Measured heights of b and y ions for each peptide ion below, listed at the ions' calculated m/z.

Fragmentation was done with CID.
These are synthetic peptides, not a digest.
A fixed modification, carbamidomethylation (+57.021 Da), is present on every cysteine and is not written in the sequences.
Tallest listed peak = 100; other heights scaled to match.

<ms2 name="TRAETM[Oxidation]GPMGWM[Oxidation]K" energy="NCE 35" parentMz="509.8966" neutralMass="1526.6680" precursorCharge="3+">
<mzs>147.1128 258.1561 269.1281 280.1454 294.1482 329.1932 353.6631 382.1738 383.1747 411.6855 430.7002 458.2358 480.2275 485.2032 496.2204 524.7311 535.7271 537.2490 559.2834 600.2483 617.7708 635.7669 668.2895 691.2885 706.3188 713.8174 763.3403 765.3422 822.3637 860.3931 991.4336</mzs>
<intensities>7 13 3 5 16 10 35 54 91 100 41 38 41 61 93 7 9 55 26 19 22 25 25 76 61 14 37 40 63 3 1</intensities>
<annotation>"y1" "b2" "y4(2+)" "b5(2+)" "y2" "b3" "b6(2+)" "b7(2+)" "y6(2+)" "y7(2+)" "b8(2+)" "b4" "y3" "y8(2+)" "b9(2+)" "b10(2+)" "y9(2+)" "y4" "b5" "y10(2+)" "b11(2+)" "y11(2+)" "y5" "b12(2+)" "b6" "y12(2+)" "b7" "y6" "y7" "b8" "b9"</annotation>
</ms2>

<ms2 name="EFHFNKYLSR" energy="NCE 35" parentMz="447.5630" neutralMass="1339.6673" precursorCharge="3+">
<mzs>131.5791 175.1190 188.1212 262.1510 269.6528 277.1183 338.1479 375.2350 390.7218 402.1954 414.1772 464.2560 483.7271 532.7855 538.2984 540.2691 561.2456 583.7851 606.3196 666.3933 675.2885 780.4363 803.3835 927.5047 966.4468</mzs>
<intensities>1 3 1 34 1 7 1 78 33 6 4 100 7 29 61 5 2 1 2 3 3 1 5 1 1</intensities>
<annotation>"y2(2+)" "y1" "y3(2+)" "y2" "y4(2+)" "b2" "b5(2+)" "y3" "y6(2+)" "b6(2+)" "b3" "y7(2+)" "b7(2+)" "y8(2+)" "y4" "b8(2+)" "b4" "b9(2+)" "y9(2+)" "y5" "b5" "y6" "b6" "y7" "b7"</annotation>
</ms2>

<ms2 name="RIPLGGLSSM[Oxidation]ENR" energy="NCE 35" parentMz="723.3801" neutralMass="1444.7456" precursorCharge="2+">
<mzs>270.1924 289.1619 354.2318 367.2452 370.1556 397.7478 418.2045 426.6976 441.2638 455.2084 480.3293 537.3508 540.2611 565.2399 579.3028 588.7875 594.3722 636.3243 645.3295 652.2719 707.4563 739.3040 794.4883 852.3880 881.5203 909.4095 966.4309 1028.5558 1079.5150 1157.5983 1176.5677 1271.6412 1289.6519</mzs>
<intensities>19 100 1 2 2 1 6 1 3 2 26 11 5 5 5 16 13 9 14 16 38 8 18 3 12 8 20 9 5 78 27 22 20</intensities>
<annotation>"b2" "y2" "b7(2+)" "b3" "y6(2+)" "b8(2+)" "y3" "y7(2+)" "b9(2+)" "y8(2+)" "b4" "b5" "y10(2+)" "y4" "b11(2+)" "y11(2+)" "b6" "b12(2+)" "y12(2+)" "y5" "b7" "y6" "b8" "y7" "b9" "y8" "y9" "b10" "y10" "b11" "y11" "b12" "y12"</annotation>
</ms2>

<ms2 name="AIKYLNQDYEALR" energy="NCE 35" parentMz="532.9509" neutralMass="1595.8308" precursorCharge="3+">
<mzs>157.1153 175.1190 180.1237 185.1284 244.6450 288.2030 295.1891 313.2234 326.1767 352.2105 359.2401 383.6901 416.2398 447.7194 473.7533 476.2867 488.2827 504.7409 555.2849 561.2829 589.3708 619.8062 642.8146 651.3461 655.3248 703.4138 706.8621 711.8668 763.4041 766.3730 831.4723 894.4316 946.4993 1008.4745 1109.5626 1284.6219 1309.6423</mzs>
<intensities>4 2 1 8 2 4 1 2 7 2 22 2 5 11 17 2 33 19 10 2 18 11 19 30 3 10 100 2 4 17 1 2 6 1 1 1 1</intensities>
<annotation>"b3(2+)" "y1" "y3(2+)" "b2" "y4(2+)" "y2" "b5(2+)" "b3" "y5(2+)" "b6(2+)" "y3" "y6(2+)" "b7(2+)" "y7(2+)" "b8(2+)" "b4" "y4" "y8(2+)" "b9(2+)" "y9(2+)" "b5" "b10(2+)" "y10(2+)" "y5" "b11(2+)" "b6" "y11(2+)" "b12(2+)" "y12(2+)" "y6" "b7" "y7" "b8" "y8" "b9" "y10" "b11"</annotation>
</ms2>

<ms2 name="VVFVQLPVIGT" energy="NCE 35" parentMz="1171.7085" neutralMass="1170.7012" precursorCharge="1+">
<mzs>346.2125 389.2395 445.2809 486.2922 573.3395 599.3763 686.4236 727.4349 783.4763 826.5033 882.5447 973.5717 995.6288 1052.6503 1072.6401</mzs>
<intensities>1 1 1 10 2 5 38 2 3 1 31 2 100 25 1</intensities>
<annotation>"b3" "y4" "b4" "y5" "b5" "y6" "b6" "y7" "b7" "y8" "b8" "y9" "b9" "b10" "y10"</annotation>
</ms2>

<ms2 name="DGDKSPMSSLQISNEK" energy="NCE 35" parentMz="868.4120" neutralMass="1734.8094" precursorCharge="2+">
<mzs>276.1554 288.0826 390.1983 416.1776 453.1871 477.2303 503.2096 503.2642 590.3144 600.2624 617.3108 630.3005 660.8268 718.3730 724.8743 731.3029 782.3878 795.3593 810.8985 818.3349 831.4570 905.3669 918.4891 1005.5211 1018.4510 1136.5616 1146.5095 1233.6144 1259.5936 1320.6464 1346.6256 1448.7413 1460.6686 1563.7683 1589.7112</mzs>
<intensities>1 1 4 10 1 18 29 29 14 6 47 1 3 10 43 8 8 5 92 5 8 3 11 17 7 6 14 100 14 39 3 1 3 1 4</intensities>
<annotation>"y2" "b3" "y3" "b4" "b9(2+)" "y4" "b5" "y9(2+)" "y5" "b6" "y11(2+)" "b12(2+)" "y12(2+)" "y6" "y13(2+)" "b7" "y14(2+)" "b15(2+)" "y15(2+)" "b8" "y7" "b9" "y8" "y9" "b10" "y10" "b11" "y11" "b12" "y12" "b13" "y13" "b14" "y14" "b15"</annotation>
</ms2>

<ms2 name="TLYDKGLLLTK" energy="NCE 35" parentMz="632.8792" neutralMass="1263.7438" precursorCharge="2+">
<mzs>215.1390 248.1605 294.2100 311.1658 361.2445 378.2024 386.7682 396.2185 444.2816 452.7606 474.3286 493.2293 509.3026 525.8134 559.8264 582.3553 587.4127 621.3243 644.4341 678.3457 772.5291 791.4298 887.5560 904.5139 1017.5979 1050.6194 1118.6456 1163.7035</mzs>
<intensities>10 8 1 1 7 3 5 1 2 1 7 7 1 100 1 12 4 2 27 1 24 5 24 12 12 43 5 1</intensities>
<annotation>"b2" "y2" "y5(2+)" "b5(2+)" "y3" "b3" "y7(2+)" "b7(2+)" "y8(2+)" "b8(2+)" "y4" "b4" "b9(2+)" "y9(2+)" "b10(2+)" "y10(2+)" "y5" "b5" "y6" "b6" "y7" "b7" "y8" "b8" "b9" "y9" "b10" "y10"</annotation>
</ms2>

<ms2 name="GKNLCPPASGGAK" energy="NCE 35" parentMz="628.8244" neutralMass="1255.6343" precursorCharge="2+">
<mzs>186.1237 218.1499 275.1714 294.1610 300.1666 332.1928 342.6874 384.1971 413.2507 419.2249 422.7027 479.2448 490.2620 520.2531 536.2662 573.2814 587.3148 600.3137 670.3341 684.3675 767.3868 838.4240 844.3982 925.4560 957.4822 982.4775 1039.4989 1071.5251 1110.5360</mzs>
<intensities>2 1 1 2 3 1 1 1 7 3 2 1 1 1 1 32 4 1 1 100 1 2 39 1 15 1 1 18 3</intensities>
<annotation>"b2" "y2" "y3" "y7(2+)" "b3" "y4" "y8(2+)" "b7(2+)" "b4" "y5" "y9(2+)" "y10(2+)" "y6" "b11(2+)" "y11(2+)" "b5" "y7" "y12(2+)" "b6" "y8" "b7" "b8" "y9" "b9" "y10" "b10" "b11" "y11" "b12"</annotation>
</ms2>

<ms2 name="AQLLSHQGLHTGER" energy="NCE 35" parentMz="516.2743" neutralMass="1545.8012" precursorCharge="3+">
<mzs>175.1190 181.0951 200.1030 231.6190 300.1484 304.1616 313.1870 325.6847 356.6905 361.1830 385.2012 389.7140 418.2247 426.2711 449.2305 462.2307 474.7667 517.7599 543.2961 561.2759 593.8200 599.2896 617.8180 622.3307 650.3621 674.3600 686.8521 712.3737 738.3893 769.3951 778.4206 835.4421 897.4537 948.5261 1034.5126 1085.5851 1121.5447 1234.6287</mzs>
<intensities>1 1 12 1 2 1 9 1 1 2 2 1 1 2 1 5 1 1 4 33 2 4 48 1 1 100 4 1 1 4 1 1 2 2 1 1 1 1</intensities>
<annotation>"y1" "y3(2+)" "b2" "y4(2+)" "y5(2+)" "y2" "b3" "b6(2+)" "y6(2+)" "y3" "y7(2+)" "b7(2+)" "b8(2+)" "b4" "y8(2+)" "y4" "b9(2+)" "y9(2+)" "b10(2+)" "y10(2+)" "b11(2+)" "y5" "y11(2+)" "b12(2+)" "b6" "y12(2+)" "b13(2+)" "y6" "y13(2+)" "y7" "b7" "b8" "y8" "b9" "y9" "b10" "y10" "y11"</annotation>
</ms2>

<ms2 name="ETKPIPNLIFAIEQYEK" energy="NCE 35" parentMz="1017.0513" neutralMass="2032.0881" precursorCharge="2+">
<mzs>359.1925 439.2187 447.2582 456.2453 514.2584 567.2773 569.3293 570.8004 577.3344 612.8530 627.3425 666.3821 684.3639 696.3199 732.8903 780.4250 789.4323 809.4039 837.9587 879.4772 880.4411 893.5091 902.0062 943.9985 952.5300 1006.5931 1027.5095 1140.5935 1153.6616 1224.6987 1253.6776 1337.7827 1367.7206 1464.7733 1466.8253 1577.8574 1594.8839 1674.9102 1757.9473 1803.0051 1886.9899 1904.0527</mzs>
<intensities>2 6 1 1 1 7 8 3 1 2 3 1 1 16 6 2 1 7 5 5 15 7 32 10 50 2 17 13 2 2 5 8 3 100 36 9 4 57 1 1 3 1</intensities>
<annotation>"b3" "y3" "b8(2+)" "b4" "y8(2+)" "y4" "b5" "y9(2+)" "b10(2+)" "b11(2+)" "y10(2+)" "b6" "y11(2+)" "y5" "y12(2+)" "b7" "y13(2+)" "y6" "y14(2+)" "b15(2+)" "y7" "b8" "y15(2+)" "b16(2+)" "y16(2+)" "b9" "y8" "y9" "b10" "b11" "y10" "b12" "y11" "y12" "b13" "y13" "b14" "y14" "b15" "y15" "b16" "y16"</annotation>
</ms2>

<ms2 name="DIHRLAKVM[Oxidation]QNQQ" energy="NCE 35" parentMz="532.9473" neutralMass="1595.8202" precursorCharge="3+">
<mzs>229.1183 261.6428 275.1350 318.1848 366.1772 389.1779 446.2213 467.2851 481.7398 517.2365 538.2819 540.8028 604.8320 616.3324 635.3624 661.8535 664.2719 684.8619 706.3995 725.8828 741.4039 763.3403 834.4944 891.4353 933.5629 962.4724 1075.5564 1080.5983 1208.6569 1322.6997 1368.7164</mzs>
<intensities>1 1 2 1 2 1 1 8 1 3 1 7 10 2 2 25 1 8 6 100 1 1 1 1 1 1 1 1 1 1 1</intensities>
<annotation>"b2" "b4(2+)" "y2" "b5(2+)" "b3" "y3" "y7(2+)" "b8(2+)" "y8(2+)" "y4" "y9(2+)" "b9(2+)" "b10(2+)" "y10(2+)" "b5" "b11(2+)" "y5" "y11(2+)" "b6" "b12(2+)" "y12(2+)" "y6" "b7" "y7" "b8" "y8" "y9" "b9" "b10" "b11" "y11"</annotation>
</ms2>

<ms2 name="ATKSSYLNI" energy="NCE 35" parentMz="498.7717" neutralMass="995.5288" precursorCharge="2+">
<mzs>173.0921 238.1292 246.1448 301.1870 319.6609 359.2289 376.2029 388.2191 412.7292 433.2243 463.2531 475.2511 522.2922 609.3243 638.3144 696.3563 751.3985 824.4512 865.4414 925.4989</mzs>
<intensities>12 1 54 17 1 23 5 5 1 77 6 38 22 4 30 24 100 38 77 2</intensities>
<annotation>"b2" "b5(2+)" "y2" "b3" "b6(2+)" "y3" "b7(2+)" "b4" "y7(2+)" "b8(2+)" "y8(2+)" "b5" "y4" "y5" "b6" "y6" "b7" "y7" "b8" "y8"</annotation>
</ms2>